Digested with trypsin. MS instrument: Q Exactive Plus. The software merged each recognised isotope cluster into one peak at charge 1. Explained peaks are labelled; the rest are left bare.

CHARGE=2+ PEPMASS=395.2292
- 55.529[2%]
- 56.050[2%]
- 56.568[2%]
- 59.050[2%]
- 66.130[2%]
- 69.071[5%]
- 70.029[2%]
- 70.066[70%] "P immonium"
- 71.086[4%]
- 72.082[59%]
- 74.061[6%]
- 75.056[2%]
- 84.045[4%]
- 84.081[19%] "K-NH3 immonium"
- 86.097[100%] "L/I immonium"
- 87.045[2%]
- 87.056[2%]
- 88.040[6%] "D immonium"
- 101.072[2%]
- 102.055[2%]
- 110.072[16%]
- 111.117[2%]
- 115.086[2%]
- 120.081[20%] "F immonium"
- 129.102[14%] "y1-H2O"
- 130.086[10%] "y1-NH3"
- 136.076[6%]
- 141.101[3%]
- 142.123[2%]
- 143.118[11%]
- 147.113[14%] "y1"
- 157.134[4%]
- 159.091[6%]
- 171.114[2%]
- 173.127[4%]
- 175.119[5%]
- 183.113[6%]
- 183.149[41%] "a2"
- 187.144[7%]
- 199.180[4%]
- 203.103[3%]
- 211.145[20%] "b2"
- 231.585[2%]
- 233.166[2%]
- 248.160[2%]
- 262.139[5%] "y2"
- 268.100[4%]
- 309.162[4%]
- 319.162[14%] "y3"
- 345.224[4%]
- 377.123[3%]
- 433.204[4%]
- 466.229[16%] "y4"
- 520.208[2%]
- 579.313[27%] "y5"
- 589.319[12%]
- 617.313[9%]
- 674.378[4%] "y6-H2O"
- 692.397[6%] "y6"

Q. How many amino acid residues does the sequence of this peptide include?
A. Length: 7 residues.

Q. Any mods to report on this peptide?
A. Negative.

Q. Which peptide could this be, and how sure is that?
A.
* PIIFGDK, probability 99%

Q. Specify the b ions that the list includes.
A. b2.

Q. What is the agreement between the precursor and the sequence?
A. From the calculated m/z, 395.2289, an error of +0.8 ppm follows.

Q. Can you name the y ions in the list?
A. y1, y2, y3, y4, y5 and y6.